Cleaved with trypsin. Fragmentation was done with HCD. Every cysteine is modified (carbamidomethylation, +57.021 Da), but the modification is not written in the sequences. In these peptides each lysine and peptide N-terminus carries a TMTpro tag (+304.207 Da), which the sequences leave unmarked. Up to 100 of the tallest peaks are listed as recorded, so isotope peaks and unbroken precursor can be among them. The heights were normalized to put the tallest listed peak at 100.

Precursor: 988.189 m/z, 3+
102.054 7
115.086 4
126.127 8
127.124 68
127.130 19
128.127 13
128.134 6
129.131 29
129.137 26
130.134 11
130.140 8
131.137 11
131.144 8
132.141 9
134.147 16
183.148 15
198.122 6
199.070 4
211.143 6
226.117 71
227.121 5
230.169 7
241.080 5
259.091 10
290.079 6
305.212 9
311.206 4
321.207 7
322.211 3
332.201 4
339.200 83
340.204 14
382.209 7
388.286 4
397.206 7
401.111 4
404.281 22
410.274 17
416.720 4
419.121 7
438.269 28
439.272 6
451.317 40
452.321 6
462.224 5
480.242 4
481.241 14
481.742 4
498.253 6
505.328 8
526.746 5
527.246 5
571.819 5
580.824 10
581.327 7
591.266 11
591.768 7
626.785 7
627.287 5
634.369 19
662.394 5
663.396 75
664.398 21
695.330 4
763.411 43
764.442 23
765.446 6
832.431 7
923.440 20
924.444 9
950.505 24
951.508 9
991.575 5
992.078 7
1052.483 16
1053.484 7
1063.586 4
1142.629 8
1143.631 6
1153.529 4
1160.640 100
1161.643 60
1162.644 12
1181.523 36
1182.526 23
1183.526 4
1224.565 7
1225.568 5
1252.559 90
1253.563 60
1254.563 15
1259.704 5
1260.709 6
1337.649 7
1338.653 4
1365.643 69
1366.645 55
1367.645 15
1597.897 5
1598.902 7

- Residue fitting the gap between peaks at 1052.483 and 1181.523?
  Gap: 129.040 | Match: glutamate (E) | Residue mass: 129.043

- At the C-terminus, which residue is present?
  Lysine, i.e. K.

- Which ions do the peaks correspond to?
  y1 +K (451.317), y3 +PD (663.396), y3++ (332.201), y4 +T (764.442), y6 +GE (950.505), y7 +I (1063.586), y8 +P (1160.640), y8++ (580.824), y9 +V (1259.704), y12 +PQL (1597.897), b1 +V (404.281), b2 +T (505.328), b3 +E (634.369), b4 +E (763.411), b5 +C (923.440), b6 +E (1052.483), b7 +E (1181.523), b8 +A (1252.559), b9 +I (1365.643), y8-H2O (1142.629), y8-H2O++ (571.819), a7 (1153.529), a8 (1224.565), a9 (1337.649), internal IP-CO (183.148), internal PQ-CO (198.122), internal IP (211.143), internal PQ (226.117), internal EE-H2O (241.080), internal EE (259.091), internal EC (290.079), internal IPQ (339.200), internal PIGE (397.206), internal EEC-H2O (401.111), internal EEC (419.121), internal PQLV (438.269), internal PIGET (498.253), immonium E (102.054), intact tag (305.212), reporter ion (126.127), reporter ion (127.124), reporter ion (127.130), reporter ion (128.127), reporter ion (128.134), reporter ion (129.131), reporter ion (129.137), reporter ion (130.134), reporter ion (130.140), reporter ion (131.137), reporter ion (131.144), reporter ion (132.141), reporter ion (134.147), internal PQ M+1 (227.121), internal IPQ M+1 (340.204), internal PQLV M+1 (439.272), y1 M+1 (452.321), y8++ M+1 (581.327), y3 M+1 (664.398), y4 M+1 (765.446), b5 M+1 (924.444), y6 M+1 (951.508), b6 M+1 (1053.484), y8-H2O M+1 (1143.631), y8 M+1 (1161.643), y8 M+2 (1162.644), b7 M+1 (1182.526), b7 M+2 (1183.526), a8 M+1 (1225.568), b8 M+1 (1253.563), b8 M+2 (1254.563), y9 M+1 (1260.709), a9 M+1 (1338.653), b9 M+1 (1366.645), b9 M+2 (1367.645), y12 M+1 (1598.902)

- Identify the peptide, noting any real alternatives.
  VTEECEEAIPQLVPIGETPDK, almost certain, 99%

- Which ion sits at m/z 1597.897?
  At m/z 1597.897 the ion is y12, which denotes the last 12 residues (PQLVPIGETPDK), charge 1+.

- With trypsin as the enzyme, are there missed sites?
  No site was missed.

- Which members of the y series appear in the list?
  y1, y3, y4, y6, y7, y8, y9 and y12.